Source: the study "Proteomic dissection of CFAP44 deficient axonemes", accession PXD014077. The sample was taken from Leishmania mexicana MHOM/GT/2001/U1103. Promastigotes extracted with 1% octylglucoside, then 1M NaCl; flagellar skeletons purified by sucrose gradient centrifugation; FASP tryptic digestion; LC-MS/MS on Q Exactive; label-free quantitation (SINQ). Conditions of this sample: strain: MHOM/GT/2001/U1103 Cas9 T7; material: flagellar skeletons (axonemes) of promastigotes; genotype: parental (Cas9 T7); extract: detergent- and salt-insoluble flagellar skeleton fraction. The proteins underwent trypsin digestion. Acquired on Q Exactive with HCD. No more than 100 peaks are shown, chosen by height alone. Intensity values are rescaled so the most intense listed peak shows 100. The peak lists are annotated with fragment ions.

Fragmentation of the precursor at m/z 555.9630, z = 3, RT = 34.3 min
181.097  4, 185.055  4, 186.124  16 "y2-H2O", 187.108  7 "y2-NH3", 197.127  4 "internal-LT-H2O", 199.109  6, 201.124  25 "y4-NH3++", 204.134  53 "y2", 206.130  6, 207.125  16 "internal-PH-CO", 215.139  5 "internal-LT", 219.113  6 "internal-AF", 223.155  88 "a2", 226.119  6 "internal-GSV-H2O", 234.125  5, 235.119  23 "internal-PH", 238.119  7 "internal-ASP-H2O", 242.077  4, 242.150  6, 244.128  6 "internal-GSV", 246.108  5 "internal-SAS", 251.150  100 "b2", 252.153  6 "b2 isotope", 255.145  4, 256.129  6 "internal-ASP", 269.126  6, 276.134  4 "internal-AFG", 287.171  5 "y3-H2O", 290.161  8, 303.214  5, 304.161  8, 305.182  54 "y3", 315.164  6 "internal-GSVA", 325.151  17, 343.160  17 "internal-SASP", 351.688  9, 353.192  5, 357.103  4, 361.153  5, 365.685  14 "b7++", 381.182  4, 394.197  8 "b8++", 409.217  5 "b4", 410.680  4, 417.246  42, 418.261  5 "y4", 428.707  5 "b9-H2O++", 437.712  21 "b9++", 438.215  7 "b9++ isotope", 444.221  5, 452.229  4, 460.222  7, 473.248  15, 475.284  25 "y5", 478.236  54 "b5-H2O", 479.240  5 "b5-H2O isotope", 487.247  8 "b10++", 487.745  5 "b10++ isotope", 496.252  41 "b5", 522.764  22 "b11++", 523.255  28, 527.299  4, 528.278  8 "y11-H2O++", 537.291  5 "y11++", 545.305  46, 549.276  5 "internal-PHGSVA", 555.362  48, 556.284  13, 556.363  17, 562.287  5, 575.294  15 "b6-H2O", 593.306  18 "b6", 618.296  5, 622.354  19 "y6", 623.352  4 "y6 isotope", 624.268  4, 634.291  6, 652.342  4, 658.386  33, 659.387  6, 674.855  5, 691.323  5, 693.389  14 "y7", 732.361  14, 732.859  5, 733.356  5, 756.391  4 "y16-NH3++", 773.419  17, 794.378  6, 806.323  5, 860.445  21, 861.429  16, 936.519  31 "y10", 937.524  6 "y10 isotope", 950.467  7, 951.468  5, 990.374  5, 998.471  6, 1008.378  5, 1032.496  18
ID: HLSASPHGSVAFGLTGK
How sure: secure, 99%
Close rivals: none
Modifications: none; Formula: C74H116N22O22; Calculated mass: 1664.8635 Da; Precursor mass error: +2.2 ppm; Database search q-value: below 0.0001; From protein: Uncharacterized protein (LMXM_31_0350, E9B2F6); Species: Leishmania mexicana